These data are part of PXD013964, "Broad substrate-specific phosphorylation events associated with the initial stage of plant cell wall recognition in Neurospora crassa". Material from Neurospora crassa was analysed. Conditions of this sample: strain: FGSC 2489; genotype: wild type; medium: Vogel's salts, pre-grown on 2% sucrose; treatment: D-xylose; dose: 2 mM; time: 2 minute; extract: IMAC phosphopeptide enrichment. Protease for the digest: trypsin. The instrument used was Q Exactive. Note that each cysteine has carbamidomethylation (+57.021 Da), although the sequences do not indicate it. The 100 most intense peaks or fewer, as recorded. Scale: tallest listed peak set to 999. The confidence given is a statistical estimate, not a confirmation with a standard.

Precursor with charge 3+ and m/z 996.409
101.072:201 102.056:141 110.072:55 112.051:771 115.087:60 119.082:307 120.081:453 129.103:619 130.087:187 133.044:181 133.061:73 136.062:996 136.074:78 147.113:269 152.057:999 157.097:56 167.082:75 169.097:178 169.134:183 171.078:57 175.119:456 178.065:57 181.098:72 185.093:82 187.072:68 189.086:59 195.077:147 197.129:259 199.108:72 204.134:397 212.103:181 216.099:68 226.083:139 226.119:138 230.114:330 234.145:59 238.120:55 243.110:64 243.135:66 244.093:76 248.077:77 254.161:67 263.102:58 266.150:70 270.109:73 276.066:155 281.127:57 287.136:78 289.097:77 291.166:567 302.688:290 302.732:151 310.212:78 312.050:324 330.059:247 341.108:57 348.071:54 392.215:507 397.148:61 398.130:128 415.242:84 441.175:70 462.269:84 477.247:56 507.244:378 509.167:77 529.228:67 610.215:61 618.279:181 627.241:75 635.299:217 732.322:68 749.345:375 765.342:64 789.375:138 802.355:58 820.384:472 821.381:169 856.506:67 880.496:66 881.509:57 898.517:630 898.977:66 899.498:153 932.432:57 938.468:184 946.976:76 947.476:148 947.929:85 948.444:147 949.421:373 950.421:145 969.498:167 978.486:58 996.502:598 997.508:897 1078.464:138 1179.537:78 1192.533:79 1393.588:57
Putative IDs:
- TQGGNGEIEGTFDCQSNNEEANQDTSGK (high)
PTMs: only the fixed ones; Theoretical neutral mass: 2986.2119 Da; Explained intensity: 37%; Cleavages seen: 13 of 27; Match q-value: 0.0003; Protein match: Clock-controlled gene-15 (ccg-15, Q1K6S6); Location: 339-366
Assigned peaks: 101.072 = immonium Q; 102.056 = immonium E; 120.081 = immonium F; 129.103 = y(1)-H2O; 130.087 = y(1)-NH3; 133.044 = immonium C(cam); 147.113 = y(1); 204.134 = y(2); 212.103 = b(2)-H2O; 230.114 = b(2); 243.110 = QGG internal; 270.109 = b(3)-NH3; 287.136 = b(3); 291.166 = y(3); 392.215 = y(4); 441.175 = b(5)-NH3; 507.244 = y(5); 618.279 = y(6)-NH3; 627.241 = b(7)-NH3; 635.299 = y(6); 732.322 = y(7)-NH3; 749.345 = y(7); 820.384 = y(8); 821.381 = y(8) iso1; 949.421 = y(9); 950.421 = y(9) iso1; 1078.464 = y(10); 1393.588 = y(13)